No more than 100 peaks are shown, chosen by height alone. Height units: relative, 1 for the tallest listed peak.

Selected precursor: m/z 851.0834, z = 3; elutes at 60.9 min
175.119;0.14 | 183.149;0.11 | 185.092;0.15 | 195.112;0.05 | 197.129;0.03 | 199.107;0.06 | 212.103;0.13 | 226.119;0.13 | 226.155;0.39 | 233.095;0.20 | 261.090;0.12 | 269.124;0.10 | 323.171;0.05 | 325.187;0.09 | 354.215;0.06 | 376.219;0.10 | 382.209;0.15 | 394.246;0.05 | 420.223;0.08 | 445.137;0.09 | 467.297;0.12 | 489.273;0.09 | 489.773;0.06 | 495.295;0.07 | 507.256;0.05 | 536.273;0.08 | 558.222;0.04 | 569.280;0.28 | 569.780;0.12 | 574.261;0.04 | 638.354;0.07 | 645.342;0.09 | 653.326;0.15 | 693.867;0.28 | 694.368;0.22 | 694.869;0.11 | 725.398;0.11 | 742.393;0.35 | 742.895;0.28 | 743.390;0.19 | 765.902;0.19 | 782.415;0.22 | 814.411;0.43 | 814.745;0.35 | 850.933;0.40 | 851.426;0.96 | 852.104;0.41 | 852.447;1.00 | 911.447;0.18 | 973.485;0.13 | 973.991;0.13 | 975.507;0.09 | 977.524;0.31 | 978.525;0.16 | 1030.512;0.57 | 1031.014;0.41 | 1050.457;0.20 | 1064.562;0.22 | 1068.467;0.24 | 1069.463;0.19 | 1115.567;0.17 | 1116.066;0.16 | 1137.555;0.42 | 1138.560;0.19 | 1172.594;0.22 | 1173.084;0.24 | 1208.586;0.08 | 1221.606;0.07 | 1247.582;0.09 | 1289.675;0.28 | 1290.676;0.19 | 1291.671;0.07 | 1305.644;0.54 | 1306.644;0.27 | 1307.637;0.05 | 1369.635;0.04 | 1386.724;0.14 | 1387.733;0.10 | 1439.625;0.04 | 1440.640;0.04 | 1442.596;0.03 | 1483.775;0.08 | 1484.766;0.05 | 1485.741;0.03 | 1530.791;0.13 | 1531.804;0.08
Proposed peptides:
* EMSDLNKYSPPPQSPELYVAASK (fairly high, 90%)
Mods: none | Calculated monoisotopic mass: 2550.2312 Da | Mass error: -1.1 ppm | Explained intensity: 30% | Protein: N-alpha-acetyltransferase 35, NatC auxiliary subunit (Naa35, Q6PHQ8) | Residues: 639-661 | Species: Mus musculus | Precursor neutral mass: 2550.228 Da | Order not shown by the fragments: E1-M2, S3-S9, P12-Q13, P15-L17, Y18-V19, A20-K23
Assignments:
233.095 a2
261.090 b2
323.171 internal PPQ
376.219 y4
420.223 internal PPPQ
445.137 b4-H2O
489.273 y9 2+
489.773 y9 2+ iso1
507.256 internal PPPQS
558.222 b5-H2O
574.261 b10-H2O 2+
638.354 y6
645.342 y12 2+
693.867 y13 2+
694.368 y13 2+ iso1
694.869 y13 2+ iso2
742.393 y14 2+
742.895 y14 2+ iso1
743.390 y14 2+ iso2
977.524 y9
978.525 y9 iso1
1050.457 b9-H2O
1064.562 y10
1068.467 b9
1069.463 b9 iso1
1289.675 y12
1290.676 y12 iso1
1291.671 y12 iso2
1386.724 y13
1387.733 y13 iso1
1483.775 y14
1484.766 y14 iso1

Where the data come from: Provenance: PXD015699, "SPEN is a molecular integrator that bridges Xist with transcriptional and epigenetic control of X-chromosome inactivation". Species: Mus musculus. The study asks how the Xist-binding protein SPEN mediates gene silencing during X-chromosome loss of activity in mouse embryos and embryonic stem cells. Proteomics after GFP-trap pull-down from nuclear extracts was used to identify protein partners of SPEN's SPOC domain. Conditions of this sample: material: nuclear extract; extract: GFP-trap immunoprecipitate. Protein cleavage by trypsin. Acquisition: HCD on Q Exactive HF-X.